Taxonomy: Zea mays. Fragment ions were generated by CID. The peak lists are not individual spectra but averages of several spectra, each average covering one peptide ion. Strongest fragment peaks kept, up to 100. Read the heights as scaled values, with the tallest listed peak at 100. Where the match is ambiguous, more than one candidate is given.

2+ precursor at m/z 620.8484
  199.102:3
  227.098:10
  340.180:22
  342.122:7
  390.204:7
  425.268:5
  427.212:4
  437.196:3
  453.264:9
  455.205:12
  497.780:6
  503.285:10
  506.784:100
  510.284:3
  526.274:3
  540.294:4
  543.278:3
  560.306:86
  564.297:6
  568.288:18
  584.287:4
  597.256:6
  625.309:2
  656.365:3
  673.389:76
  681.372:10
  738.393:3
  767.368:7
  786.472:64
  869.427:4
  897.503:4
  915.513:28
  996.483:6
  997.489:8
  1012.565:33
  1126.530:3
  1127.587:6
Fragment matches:
y3 +NTR	390.204
y4 +L	503.285
y5 +G	560.306
y6 +I	673.389
y7 +L	786.472
y8 +E	915.513
y9 +P	1012.565
y9++	506.784
y10 +D	1127.587
y10++	564.297
b4	455.205
b5 +L	568.288
b6 +I	681.372
b7 +G	738.393
y5-NH3	543.278
y6-NH3	656.365
y8-H2O	897.503
y9-H2O++	497.780
b4-H2O	437.196
a4	427.212
a5	540.294
internal PE-CO	199.102
internal PE	227.098
internal PEL	340.180
internal DPE	342.122
internal PELI	453.264
internal PELIG	510.284
Candidate: LDPELIGLNTR, very high, 99%
Chemical formula: C54H93N15O18
Order taken from the database: N9-R11